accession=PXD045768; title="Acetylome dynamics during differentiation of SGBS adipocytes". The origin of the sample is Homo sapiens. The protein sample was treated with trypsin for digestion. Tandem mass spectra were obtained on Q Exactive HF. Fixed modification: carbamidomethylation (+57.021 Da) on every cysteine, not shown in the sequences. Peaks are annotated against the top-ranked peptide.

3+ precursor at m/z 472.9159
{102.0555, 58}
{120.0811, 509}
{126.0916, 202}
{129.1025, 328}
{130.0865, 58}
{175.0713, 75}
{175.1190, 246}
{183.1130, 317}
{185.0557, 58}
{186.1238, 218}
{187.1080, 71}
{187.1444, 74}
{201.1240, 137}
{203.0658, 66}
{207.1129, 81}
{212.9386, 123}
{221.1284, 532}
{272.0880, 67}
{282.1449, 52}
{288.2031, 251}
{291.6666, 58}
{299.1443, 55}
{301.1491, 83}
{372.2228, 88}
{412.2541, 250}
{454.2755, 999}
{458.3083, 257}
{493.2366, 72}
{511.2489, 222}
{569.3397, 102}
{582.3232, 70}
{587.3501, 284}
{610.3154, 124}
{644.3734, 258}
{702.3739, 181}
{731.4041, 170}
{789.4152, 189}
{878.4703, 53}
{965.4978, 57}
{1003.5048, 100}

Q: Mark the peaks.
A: 102.0555 a1; 126.0916 Imm-K(ac)-17; 175.1190 y1; 201.1240 a2; 288.2031 y2; 301.1491 internal-GKD; 458.3083 y3; 511.2489 b5-18; 569.3397 y4-18; 587.3501 y4; 610.3154 b6-18; 702.3739 y5; 789.4152 y6; 1003.5048 y8

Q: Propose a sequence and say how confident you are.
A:
  EVGKDVSDEK(ac)LR: 99%

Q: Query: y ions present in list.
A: y1, y2, y3, y4, y5, y6 and y8.